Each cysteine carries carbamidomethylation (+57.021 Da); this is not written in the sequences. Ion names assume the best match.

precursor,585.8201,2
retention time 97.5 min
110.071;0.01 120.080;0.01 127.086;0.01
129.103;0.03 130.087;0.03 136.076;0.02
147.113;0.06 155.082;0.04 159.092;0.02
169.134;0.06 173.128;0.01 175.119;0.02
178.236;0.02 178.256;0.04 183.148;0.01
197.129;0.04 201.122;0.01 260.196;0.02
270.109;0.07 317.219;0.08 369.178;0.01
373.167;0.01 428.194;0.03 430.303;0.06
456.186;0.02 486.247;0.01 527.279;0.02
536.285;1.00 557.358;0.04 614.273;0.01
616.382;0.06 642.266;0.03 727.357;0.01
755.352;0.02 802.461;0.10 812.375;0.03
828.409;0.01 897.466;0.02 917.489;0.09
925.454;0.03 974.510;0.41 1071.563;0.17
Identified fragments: 147.113 y1 | 260.196 y2 | 317.219 y3 | 430.303 y4 | 616.382 y5 | 802.461 y6 | 917.489 y7 | 974.510 y8 | 1071.563 y9 | 536.285 y9(2+) | 197.129 b2 | 369.178 b4 | 129.103 y1-H2O | 130.087 y1-NH3 | 527.279 y9-H2O(2+) | 169.134 a2 | 127.086 int(PG-CO) | 155.082 int(PG) | 270.109 int(PGD) | 373.167 int(WW) | 456.186 int(PGDW) | 486.247 int(WWL) | 642.266 int(PGDWW) | 755.352 int(PGDWWL) | 159.092 imm W
Best candidate: VPGDWWLGLK
P(correct): 99%
Modifications: none
Formula: C58H83N13O13
Theoretical neutral mass: 1169.6233 Da
Precursor mass error: +2.0 ppm
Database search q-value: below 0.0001
Stretches of unproven order: none

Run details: The analysed material came from Moorella thermoacetica ATCC 39073. Experimental condition: strain: ATCC 39073. The protease here was trypsin. These are HCD spectra acquired on Orbitrap Fusion Lumos.